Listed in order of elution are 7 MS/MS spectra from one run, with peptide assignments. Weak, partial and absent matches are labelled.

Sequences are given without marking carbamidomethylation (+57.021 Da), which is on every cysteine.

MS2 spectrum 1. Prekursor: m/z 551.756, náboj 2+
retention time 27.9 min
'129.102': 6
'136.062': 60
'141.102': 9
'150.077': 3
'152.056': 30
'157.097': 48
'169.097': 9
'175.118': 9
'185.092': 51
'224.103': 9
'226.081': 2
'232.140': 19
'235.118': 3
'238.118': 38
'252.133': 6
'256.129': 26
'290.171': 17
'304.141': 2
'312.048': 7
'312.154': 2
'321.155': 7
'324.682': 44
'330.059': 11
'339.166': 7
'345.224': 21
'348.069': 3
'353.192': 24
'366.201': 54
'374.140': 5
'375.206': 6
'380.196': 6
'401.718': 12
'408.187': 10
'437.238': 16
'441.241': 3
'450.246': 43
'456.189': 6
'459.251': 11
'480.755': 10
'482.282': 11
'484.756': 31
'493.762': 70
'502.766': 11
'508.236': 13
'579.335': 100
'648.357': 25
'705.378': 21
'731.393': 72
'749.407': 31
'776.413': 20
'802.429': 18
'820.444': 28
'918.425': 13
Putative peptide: SPATS(+79.97)PHLGR
Confidence: 0.99
Theoretical neutral mass: 1101.4968 Da; Backbone bonds with an ion: 8 of 9; Protein: Ras and Rab interactor 1 (RIN1, Q13671); Position in protein: 333-342
Explained peaks:
579.335 y5
185.092 b2
157.097 a2
324.682 y6-H3PO4 2+
238.118 b3-H2O
749.407 y7-H3PO4
820.444 y8-H3PO4
256.129 b3
648.357 y6-H3PO4
345.224 y3
232.140 y2
290.171 y5 2+
508.236 y9 2+
918.425 y8
459.251 y9-H3PO4 2+
502.766 prec-H3PO4 2+
482.282 y4
169.097 int. PA
141.102 int. PA-CO
175.118 y1
339.166 b4-H2O
375.206 y7-H3PO4 2+
235.118 int. PH

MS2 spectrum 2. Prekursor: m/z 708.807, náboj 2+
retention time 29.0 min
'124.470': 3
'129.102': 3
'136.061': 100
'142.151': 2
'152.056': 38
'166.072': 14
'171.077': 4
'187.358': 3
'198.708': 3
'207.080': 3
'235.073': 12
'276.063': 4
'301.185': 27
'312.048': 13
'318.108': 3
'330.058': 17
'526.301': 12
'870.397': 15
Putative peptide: M(+15.99)STTSISS(+79.97)PQPGK
Confidence: 0.40
Alternative assignments: M(+15.99)STTS(+79.97)ISSPQPGK (confidence 0.15); M(+15.99)STTSIS(+79.97)SPQPGK (confidence 0.15); M(+15.99)ST(+79.97)TSISSPQPGK (confidence 0.05)
The site of the modification is ambiguous.
Explained peaks for the leading candidate:
301.185 y3
235.073 b2
526.301 y5
171.077 b2-CH4SO
318.108 b3-H2O
129.102 y1-H2O
207.080 a2

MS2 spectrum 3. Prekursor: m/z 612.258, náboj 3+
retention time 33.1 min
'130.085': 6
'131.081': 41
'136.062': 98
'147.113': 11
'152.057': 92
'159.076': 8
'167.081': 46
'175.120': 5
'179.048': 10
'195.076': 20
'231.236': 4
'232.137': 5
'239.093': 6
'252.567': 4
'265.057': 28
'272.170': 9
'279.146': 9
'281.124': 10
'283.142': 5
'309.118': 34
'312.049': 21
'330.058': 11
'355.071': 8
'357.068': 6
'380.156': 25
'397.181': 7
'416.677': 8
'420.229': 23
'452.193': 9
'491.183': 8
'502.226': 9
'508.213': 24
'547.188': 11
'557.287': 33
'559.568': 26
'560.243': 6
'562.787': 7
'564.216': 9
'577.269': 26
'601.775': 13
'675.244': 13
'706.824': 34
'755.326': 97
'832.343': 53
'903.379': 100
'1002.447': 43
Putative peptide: SAPS(+79.97)PNAQVACDHCLK
Confidence: 0.95
Theoretical neutral mass: 1833.7539 Da; Backbone bonds with an ion: 8 of 15; Protein: E3 ubiquitin/ISG15 ligase TRIM25 (TRIM25, Q14258); Position in protein: 97-112
Explained peaks:
903.379 y7
832.343 y6
1002.447 y8
131.081 a2
706.824 y12 2+
557.287 y4
559.568 y14 3+
420.229 y3
547.188 int. PS(+79.97)PNA
147.113 y1
279.146 y4 2+
452.193 y7 2+
159.076 b2
416.677 y6 2+
130.085 y1-NH3
283.142 int. PNA

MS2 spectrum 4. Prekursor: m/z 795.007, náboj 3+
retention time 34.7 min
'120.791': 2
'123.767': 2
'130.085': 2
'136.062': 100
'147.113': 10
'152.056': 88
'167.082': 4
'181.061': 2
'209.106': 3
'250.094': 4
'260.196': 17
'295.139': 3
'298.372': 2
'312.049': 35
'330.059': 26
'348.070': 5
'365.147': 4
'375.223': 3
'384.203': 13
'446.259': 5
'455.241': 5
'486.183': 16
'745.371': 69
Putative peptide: FVHAADSSQSES(+79.97)PSQPSDADIK
Confidence: 0.55
Alternative assignments: FVHAADSSQSESPS(+79.97)QPSDADIK (confidence 0.10); FVHAADSSQS(+79.97)ESPSQPSDADIK (confidence 0.10); FVHAADS(+79.97)SQSESPSQPSDADIK (confidence 0.10)
The site of the modification is ambiguous.
Explained peaks for the leading candidate:
745.371 y7
260.196 y2
486.183 int. PSDAD
384.203 b3
147.113 y1
446.259 y4
455.241 b4
375.223 y3
130.085 y1-NH3

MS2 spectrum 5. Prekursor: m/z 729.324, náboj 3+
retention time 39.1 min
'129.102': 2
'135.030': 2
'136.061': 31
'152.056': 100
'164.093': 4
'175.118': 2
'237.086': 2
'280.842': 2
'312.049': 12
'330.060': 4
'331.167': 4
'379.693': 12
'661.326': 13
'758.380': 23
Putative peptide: LSM(+15.99)SQGAVANANST(+79.97)PPPYER
Confidence: 0.30
Alternative assignments: LSM(+15.99)SQGAVANANS(+79.97)TPPPYER (confidence 0.15); LS(+79.97)M(+15.99)SQGAVANANSTPPPYER (confidence 0.05); LSM(+15.99)S(+79.97)QGAVANANSTPPPYER (confidence 0.05)
The site of the modification is ambiguous.
Explained peaks for the leading candidate:
758.380 y6
661.326 y5
379.693 y6 2+
331.167 y5 2+
175.118 y1

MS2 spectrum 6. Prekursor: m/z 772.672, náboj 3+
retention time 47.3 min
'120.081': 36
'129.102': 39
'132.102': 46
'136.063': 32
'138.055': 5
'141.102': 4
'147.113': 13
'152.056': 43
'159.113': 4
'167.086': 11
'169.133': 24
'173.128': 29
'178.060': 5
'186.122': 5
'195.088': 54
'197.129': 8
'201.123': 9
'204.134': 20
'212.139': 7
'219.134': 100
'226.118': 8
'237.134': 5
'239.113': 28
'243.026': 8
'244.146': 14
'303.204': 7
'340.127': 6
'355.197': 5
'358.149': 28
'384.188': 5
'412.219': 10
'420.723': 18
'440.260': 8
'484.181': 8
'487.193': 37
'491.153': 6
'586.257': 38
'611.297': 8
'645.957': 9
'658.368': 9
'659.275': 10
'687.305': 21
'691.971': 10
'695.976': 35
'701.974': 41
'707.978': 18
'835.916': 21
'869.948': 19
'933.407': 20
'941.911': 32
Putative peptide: GHYEVTGSDDETGKLQGS(+79.97)GVSL
Confidence: 0.40
Alternative assignments: GHYEVTGS(+79.97)DDETGKLQGSGVSL (confidence 0.35); GHYEVTGSDDET(+79.97)GKLQGSGVSL (confidence 0.15)
The site of the modification is ambiguous.
Protein: Neuroblast differentiation-associated protein AHNAK (AHNAK, Q09666); Position in protein: 5834-5855
Explained peaks for the leading candidate:
219.134 y2
195.088 b2
132.102 y1
586.257 b5
487.193 b4
358.149 b3
687.305 b6
707.978 y20 3+
201.123 y2-H2O

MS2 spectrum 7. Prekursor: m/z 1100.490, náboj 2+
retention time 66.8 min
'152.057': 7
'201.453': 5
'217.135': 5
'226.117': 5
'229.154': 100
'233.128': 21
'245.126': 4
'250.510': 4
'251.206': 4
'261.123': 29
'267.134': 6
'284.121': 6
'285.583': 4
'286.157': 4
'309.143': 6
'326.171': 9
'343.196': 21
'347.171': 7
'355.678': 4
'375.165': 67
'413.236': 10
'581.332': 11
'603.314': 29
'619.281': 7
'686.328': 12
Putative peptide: VWEDRPSSAGST(+79.97)PFPYNPL
Confidence: 0.45
Alternative assignments: VWEDRPSSAGS(+79.97)TPFPYNPL (confidence 0.20); VWEDRPS(+79.97)SAGSTPFPYNPL (confidence 0.15); VWEDRPSS(+79.97)AGSTPFPYNPL (confidence 0.15)
The site of the modification is ambiguous.
Protein: Nuclear receptor corepressor 2 (NCOR2, Q9Y618); Position in protein: 2446-2464
Explained peaks for the leading candidate:
229.154 y2
375.165 int. PYN
603.314 y5
261.123 int. PY
233.128 int. PY-CO
343.196 y3
686.328 b5
326.171 y3-NH3
217.135 int. PF-CO
286.157 b2
245.126 int. PF

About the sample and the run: Taxonomy: Homo sapiens. Conditions of this sample: material: cancer cell line. Protein digestion was performed with trypsin. Mass spectrometer used: Q Exactive Plus.